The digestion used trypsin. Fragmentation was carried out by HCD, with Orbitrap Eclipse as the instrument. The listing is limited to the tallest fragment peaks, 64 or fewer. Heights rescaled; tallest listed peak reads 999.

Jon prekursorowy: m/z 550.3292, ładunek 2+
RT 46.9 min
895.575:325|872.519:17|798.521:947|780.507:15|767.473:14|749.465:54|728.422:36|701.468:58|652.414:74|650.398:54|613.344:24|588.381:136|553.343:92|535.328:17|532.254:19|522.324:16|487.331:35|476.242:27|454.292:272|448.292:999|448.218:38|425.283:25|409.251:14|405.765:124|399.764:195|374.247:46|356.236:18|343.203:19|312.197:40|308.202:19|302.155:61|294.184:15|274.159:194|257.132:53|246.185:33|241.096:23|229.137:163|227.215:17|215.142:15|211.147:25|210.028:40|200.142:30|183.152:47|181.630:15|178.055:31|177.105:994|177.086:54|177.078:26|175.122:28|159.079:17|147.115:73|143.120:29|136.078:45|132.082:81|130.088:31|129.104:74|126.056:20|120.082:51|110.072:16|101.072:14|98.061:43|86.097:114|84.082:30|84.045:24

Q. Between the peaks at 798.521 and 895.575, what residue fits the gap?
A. Gap 97.054: proline (P), residue mass 97.053.

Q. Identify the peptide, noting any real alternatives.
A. {"[Carbamidomethyl]-FPPITLQVK": 0.85}

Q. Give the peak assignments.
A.
147.115,y1
246.185,y2
374.247,y3
487.331,y4
588.381,y5
701.468,y6
798.521,y7
399.764,y7^2
895.575,y8
448.292,y8^2
302.155,b2
613.344,b5
129.104,y1-H2O
130.088,y1-NH3
356.236,y3-H2O
780.507,y7-H2O
177.105,a1
274.159,a2
183.152,int PI-CO
211.147,int PI
215.142,int IT
294.184,int PIT-H2O
308.202,int PPI
312.197,int PIT
343.203,int TLQ
409.251,int PPIT
425.283,int PITL
553.343,int PITLQ
650.398,int PPITLQ
652.414,int PITLQV
84.045,immonium Q-NH3
84.082,immonium K-NH3
86.097,immonium L/I
101.072,immonium Q
120.082,immonium F